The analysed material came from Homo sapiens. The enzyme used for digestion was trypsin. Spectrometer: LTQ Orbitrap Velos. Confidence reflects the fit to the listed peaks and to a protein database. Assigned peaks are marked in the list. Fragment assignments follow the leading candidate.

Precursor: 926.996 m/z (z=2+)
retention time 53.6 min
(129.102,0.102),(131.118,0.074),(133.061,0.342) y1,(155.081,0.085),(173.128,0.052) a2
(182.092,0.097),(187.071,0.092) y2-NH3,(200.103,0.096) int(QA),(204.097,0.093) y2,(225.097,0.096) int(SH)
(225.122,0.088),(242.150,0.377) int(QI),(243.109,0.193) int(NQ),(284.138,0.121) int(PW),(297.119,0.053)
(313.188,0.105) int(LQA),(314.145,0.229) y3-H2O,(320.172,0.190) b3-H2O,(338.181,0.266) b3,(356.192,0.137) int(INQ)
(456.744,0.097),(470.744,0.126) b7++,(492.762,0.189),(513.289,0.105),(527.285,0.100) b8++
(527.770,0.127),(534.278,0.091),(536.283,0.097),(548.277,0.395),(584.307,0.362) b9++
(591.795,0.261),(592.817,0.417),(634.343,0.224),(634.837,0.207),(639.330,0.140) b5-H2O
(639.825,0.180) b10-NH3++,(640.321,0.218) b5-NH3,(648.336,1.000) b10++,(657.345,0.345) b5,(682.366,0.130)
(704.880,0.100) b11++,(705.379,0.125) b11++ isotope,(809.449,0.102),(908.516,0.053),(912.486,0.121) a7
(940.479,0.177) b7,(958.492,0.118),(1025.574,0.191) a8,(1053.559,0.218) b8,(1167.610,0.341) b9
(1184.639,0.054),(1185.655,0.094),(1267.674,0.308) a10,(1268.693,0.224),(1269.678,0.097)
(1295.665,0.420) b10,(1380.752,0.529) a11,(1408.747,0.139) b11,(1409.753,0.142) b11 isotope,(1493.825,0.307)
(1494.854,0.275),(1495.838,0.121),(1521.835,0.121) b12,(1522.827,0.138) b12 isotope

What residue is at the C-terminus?
N = asparagine.

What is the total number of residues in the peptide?
Residue count: 15.

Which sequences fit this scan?
ISHYRPWINQILQAN, probability 0.99

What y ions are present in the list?
y1 and y2.